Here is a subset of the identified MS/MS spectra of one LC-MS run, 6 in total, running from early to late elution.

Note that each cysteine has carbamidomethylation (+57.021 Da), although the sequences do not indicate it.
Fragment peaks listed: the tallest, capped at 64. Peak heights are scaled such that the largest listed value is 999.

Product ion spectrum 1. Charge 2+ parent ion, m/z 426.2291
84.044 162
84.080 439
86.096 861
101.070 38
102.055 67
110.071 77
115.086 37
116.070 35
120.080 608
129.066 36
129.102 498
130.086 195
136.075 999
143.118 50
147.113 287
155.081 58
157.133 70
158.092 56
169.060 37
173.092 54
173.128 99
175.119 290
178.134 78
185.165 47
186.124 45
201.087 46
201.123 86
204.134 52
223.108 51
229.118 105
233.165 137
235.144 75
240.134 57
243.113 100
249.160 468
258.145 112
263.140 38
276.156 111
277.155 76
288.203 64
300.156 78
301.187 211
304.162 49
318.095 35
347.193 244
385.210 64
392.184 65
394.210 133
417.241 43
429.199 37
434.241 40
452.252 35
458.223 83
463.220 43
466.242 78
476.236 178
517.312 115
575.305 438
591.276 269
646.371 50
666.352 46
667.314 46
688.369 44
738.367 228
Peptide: LYVEAEK
Confidence in the match: confident, 99%
Close rivals: nothing close
Modifications: none; Calculated monoisotopic mass: 850.4436 Da; Share of listed intensity explained: 64%; Bonds covered: 6 of 6; Residues whose order the peaks leave open: none
Ions assigned: 84.044 = Imm-E-H2O; 84.080 = Imm-K-NH3; 86.096 = Imm-L/I; 102.055 = Imm-E; 129.102 = y1-H2O; 130.086 = y1-NH3; 136.075 = Imm-Y; 147.113 = y1; 173.092 = EA-CO internal; 201.087 = EA internal; 201.123 = VE-CO internal; 229.118 = VE internal; 235.144 = YV-CO internal; 249.160 = a2; 258.145 = y2-H2O; 263.140 = YV internal; 276.156 = y2; 277.155 = b2; 300.156 = VEA internal; 347.193 = y3; 392.184 = YVE internal; 429.199 = VEAE internal; 458.223 = y4-H2O; 463.220 = YVEA internal; 476.236 = y4; 575.305 = y5; 738.367 = y6

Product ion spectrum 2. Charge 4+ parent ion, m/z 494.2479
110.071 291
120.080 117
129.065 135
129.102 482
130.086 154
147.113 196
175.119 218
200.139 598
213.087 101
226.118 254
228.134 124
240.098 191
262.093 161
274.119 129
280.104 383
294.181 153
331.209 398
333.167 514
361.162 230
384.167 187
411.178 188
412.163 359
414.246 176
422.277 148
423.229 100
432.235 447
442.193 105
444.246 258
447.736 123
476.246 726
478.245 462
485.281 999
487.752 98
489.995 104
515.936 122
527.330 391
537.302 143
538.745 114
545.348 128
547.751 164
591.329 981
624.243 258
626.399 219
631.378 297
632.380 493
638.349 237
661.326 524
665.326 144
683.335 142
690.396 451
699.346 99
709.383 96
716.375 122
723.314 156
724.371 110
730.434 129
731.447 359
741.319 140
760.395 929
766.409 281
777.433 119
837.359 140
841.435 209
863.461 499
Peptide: QYHPDVNKEPGATDKFK
Confidence in the match: confident, 99%
Close rivals: nothing close
Modifications: none; Calculated monoisotopic mass: 1972.9643 Da; Share of listed intensity explained: 32%; Bonds covered: 9 of 16; Residues whose order the peaks leave open: Q1-H3, P4-E9
Ions assigned: 110.071 = Imm-H; 120.080 = Imm-F; 129.102 = y1-H2O; 130.086 = y1-NH3; 147.113 = y1; 226.118 = PGA internal; 274.119 = b2-H2O; 294.181 = y2; 411.178 = b3-H2O; 412.163 = b3-NH3; 422.277 = y3; 423.229 = y8-H2O++; 432.235 = y8++; 442.193 = PGATD internal; 487.752 = y9-H2O++; 489.995 = prec-NH3++++; 515.936 = y14+++; 537.302 = y4; 547.751 = b9-NH3++; 624.243 = b5-NH3; 638.349 = y5; 683.335 = PDVNKE internal; 709.383 = y6; 723.314 = b6-NH3; 766.409 = y7; 837.359 = b7-NH3; 863.461 = y8

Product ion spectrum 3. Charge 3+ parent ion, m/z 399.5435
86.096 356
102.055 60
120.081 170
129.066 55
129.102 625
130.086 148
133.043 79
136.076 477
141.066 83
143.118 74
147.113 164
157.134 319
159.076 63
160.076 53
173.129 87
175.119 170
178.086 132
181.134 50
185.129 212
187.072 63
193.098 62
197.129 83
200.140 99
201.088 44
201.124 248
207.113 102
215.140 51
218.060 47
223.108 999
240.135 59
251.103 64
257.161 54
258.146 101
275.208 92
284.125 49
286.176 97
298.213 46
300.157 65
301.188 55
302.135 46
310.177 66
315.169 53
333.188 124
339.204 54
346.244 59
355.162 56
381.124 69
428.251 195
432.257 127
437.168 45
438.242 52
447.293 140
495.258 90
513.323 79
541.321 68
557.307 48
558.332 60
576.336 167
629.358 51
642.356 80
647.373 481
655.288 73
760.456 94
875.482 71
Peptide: SYADIAETAKK
Confidence in the match: confident, 99%
Close rivals: nothing close
Modifications: none; Calculated monoisotopic mass: 1195.6085 Da; Share of listed intensity explained: 62%; Bonds covered: 9 of 10; Residues whose order the peaks leave open: S1-Y2
Ions assigned: 86.096 = Imm-L/I; 102.055 = Imm-E; 129.102 = y1-H2O; 130.086 = y1-NH3; 136.076 = Imm-Y; 147.113 = y1; 157.134 = IA-CO internal; 159.076 = AD-CO internal; 185.129 = IA internal; 187.072 = AD internal; 200.140 = AK internal; 201.088 = AE internal; 223.108 = a2; 251.103 = b2; 275.208 = y2; 284.125 = AET-H2O internal; 300.157 = ADI internal; 301.188 = TAK internal; 302.135 = AET internal; 346.244 = y3; 437.168 = b4; 438.242 = y8++; 447.293 = y4; 576.336 = y5; 629.358 = y6-H2O; 647.373 = y6; 760.456 = y7; 875.482 = y8

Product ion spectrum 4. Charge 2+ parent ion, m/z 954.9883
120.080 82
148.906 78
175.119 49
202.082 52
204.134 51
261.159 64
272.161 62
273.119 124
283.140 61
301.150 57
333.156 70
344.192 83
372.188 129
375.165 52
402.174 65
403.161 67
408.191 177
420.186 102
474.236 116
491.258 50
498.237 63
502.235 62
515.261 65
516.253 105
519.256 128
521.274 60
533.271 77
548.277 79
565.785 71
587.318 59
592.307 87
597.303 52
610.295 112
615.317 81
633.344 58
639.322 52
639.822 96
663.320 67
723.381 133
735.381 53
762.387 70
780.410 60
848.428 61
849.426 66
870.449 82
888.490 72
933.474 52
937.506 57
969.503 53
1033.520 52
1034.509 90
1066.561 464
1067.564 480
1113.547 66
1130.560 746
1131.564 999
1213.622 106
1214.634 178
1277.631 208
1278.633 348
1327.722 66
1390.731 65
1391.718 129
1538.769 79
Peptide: VSNAFLFPGQGAQAIGM[Oxidation]GK
Confidence in the match: confident, 99%
Close rivals: nothing close
Modifications: oxidation on M17; Calculated monoisotopic mass: 1907.9564 Da; Share of listed intensity explained: 59%; Bonds covered: 11 of 18; Residues whose order the peaks leave open: V1-N3, P8-G9, G11-Q13, G16-M17, G18-K19
Ions assigned: 120.080 = Imm-F; 204.134 = y2; 273.119 = SNA internal; 283.140 = b3-H2O; 301.150 = b3; 333.156 = y3-H2O; 344.192 = a4; 372.188 = b4; 408.191 = y4; 420.186 = SNAF internal; 491.258 = a5; 519.256 = b5; 521.274 = y5; 565.785 = y12++; 592.307 = y6; 615.317 = b6-NH3; 639.322 = y13++; 762.387 = b7-NH3; 848.428 = y9; 849.426 = y9 M+1; 933.474 = b9; 1066.561 = y12-CH4SO; 1067.564 = y12-CH4SO M+1; 1130.560 = y12; 1131.564 = y12 M+1; 1277.631 = y13

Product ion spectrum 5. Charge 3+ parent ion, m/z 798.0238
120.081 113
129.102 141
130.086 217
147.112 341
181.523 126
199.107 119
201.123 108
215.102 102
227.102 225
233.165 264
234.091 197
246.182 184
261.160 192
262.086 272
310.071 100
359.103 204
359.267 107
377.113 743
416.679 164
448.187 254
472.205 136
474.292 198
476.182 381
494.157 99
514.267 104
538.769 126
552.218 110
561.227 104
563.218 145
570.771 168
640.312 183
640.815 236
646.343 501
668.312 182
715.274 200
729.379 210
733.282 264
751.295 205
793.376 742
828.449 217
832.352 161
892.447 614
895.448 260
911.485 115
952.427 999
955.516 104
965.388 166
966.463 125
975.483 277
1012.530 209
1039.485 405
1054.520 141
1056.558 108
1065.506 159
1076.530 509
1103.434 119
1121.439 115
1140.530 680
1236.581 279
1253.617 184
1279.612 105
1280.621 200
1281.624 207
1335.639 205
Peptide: CTDVSSTVDSSLTM[Oxidation]VM[Oxidation]GDDLVK
Confidence in the match: confident, 99%
Close rivals: nothing close
Modifications: oxidation on M14 and oxidation on M16; Calculated monoisotopic mass: 2391.0491 Da; Share of listed intensity explained: 62%; Bonds covered: 16 of 21; Residues whose order the peaks leave open: C1-T2, S6-T7, V8-D9, G17-D18
Ions assigned: 129.102 = y1-H2O; 130.086 = y1-NH3; 147.112 = y1; 201.123 = TV internal; 215.102 = DV internal; 234.091 = a2; 246.182 = y2; 262.086 = b2; 359.103 = b3-H2O; 359.267 = y3; 377.113 = b3; 448.187 = a4; 474.292 = y4; 476.182 = b4; 538.769 = y10-CH4SO++; 563.218 = b5; 570.771 = y10++; 646.343 = y6; 729.379 = y7-CH4SO; 733.282 = b7-H2O; 751.295 = b7; 793.376 = y7; 828.449 = y8-CH4SO; 832.352 = b8-H2O; 892.447 = y8; 965.388 = b9; 975.483 = y9-CH4SO; 1039.485 = y9; 1076.530 = y10-CH4SO; 1121.439 = b11-H2O; 1140.530 = y10; 1236.581 = y11-NH3; 1253.617 = y11

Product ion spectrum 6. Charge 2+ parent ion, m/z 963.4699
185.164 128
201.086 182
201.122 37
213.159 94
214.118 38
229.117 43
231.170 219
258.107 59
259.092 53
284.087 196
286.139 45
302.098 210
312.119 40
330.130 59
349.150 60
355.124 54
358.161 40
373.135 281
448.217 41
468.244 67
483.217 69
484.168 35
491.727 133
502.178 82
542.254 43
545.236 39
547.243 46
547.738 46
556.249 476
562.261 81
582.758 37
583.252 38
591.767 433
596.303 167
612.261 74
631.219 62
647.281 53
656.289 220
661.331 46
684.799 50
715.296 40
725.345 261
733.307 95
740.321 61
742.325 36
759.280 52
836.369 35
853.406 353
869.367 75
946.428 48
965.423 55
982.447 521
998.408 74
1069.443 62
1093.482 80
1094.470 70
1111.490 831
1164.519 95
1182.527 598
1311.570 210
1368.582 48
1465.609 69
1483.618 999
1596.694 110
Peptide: LPEQQEQEEAEGDLVLV
Confidence in the match: fairly confident, 85%
Close rivals: PLEQQEQEEAEGDLVLV (doubtful, 10%)
Modifications: none; Calculated monoisotopic mass: 1924.9266 Da; Share of listed intensity explained: 69%; Bonds covered: 12 of 16; Residues whose order the peaks leave open: L1-Q4, L16-V17
Ions assigned (first sequence): 201.086 = EA internal; 201.122 = DL-CO internal; 213.159 = y2-H2O; 229.117 = DL internal; 231.170 = y2; 258.107 = EQ internal; 259.092 = EE internal; 284.087 = EGD-H2O internal; 286.139 = GDL internal; 302.098 = EGD internal; 312.119 = EEA-H2O internal; 330.130 = EEA internal; 373.135 = AEGD internal; 468.244 = b4; 483.217 = PEQQ internal; 596.303 = b5; 612.261 = PEQQE internal; 725.345 = b6; 740.321 = PEQQEQ internal; 853.406 = b7; 965.423 = b8-NH3; 982.447 = b8; 1093.482 = b9-H2O; 1094.470 = b9-NH3; 1111.490 = b9; 1164.519 = b10-H2O; 1182.527 = b10; 1311.570 = b11; 1368.582 = b12; 1465.609 = b13-H2O; 1483.618 = b13; 1596.694 = b14

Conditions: In terms of species, the sample is from Lathyrus oleraceus. The sample: material: chloroplast membrane fraction; extract: sucrose gradient membrane fraction, in-gel tryptic digest. The proteins underwent trypsin digestion. The peptides were measured on Orbitrap Eclipse.